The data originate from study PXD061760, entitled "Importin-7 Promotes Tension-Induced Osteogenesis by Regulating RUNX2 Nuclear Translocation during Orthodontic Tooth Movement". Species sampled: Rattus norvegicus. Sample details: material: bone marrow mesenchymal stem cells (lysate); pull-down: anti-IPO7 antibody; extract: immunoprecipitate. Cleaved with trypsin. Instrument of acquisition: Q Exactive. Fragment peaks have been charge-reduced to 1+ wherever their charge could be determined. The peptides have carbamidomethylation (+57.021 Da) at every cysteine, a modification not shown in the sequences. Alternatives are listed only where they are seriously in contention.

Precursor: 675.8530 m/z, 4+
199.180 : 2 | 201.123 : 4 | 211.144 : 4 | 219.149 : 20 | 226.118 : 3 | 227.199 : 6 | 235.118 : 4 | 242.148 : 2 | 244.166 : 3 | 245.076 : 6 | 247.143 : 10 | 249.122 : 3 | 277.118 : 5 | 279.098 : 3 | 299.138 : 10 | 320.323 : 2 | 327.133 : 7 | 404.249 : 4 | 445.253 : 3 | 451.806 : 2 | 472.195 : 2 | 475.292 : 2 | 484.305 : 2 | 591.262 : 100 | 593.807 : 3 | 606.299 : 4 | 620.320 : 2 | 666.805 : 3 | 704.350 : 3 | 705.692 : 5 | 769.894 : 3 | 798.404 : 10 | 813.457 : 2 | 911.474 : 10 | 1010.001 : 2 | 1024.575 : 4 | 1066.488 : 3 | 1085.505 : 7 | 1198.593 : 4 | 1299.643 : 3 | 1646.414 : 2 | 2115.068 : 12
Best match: VFEPLPHENKPLTLSSYQTDKEK 0.90
Monoisotopic mass: 2699.3806 Da
Precursor error: +0.8 ppm
Share of listed intensity explained: 25%
Cleavages seen: 7 of 22
Order not fixed by the main ion series: V1-F2, E3-L5, P6-L12, S15-Q18, T19-D20, K21-K23
Interpreted peaks: y3 +KEK at 404.249 | y5 +TD at 620.320 | y9 at 1085.505 | y10 +L at 1198.593 | y11 +T at 1299.643 | y18 at 2115.068 | y18(3+) at 705.692 | b2 +VF at 247.143 | a2 at 219.149 | int PLPH at 445.253 | int PHENK at 606.299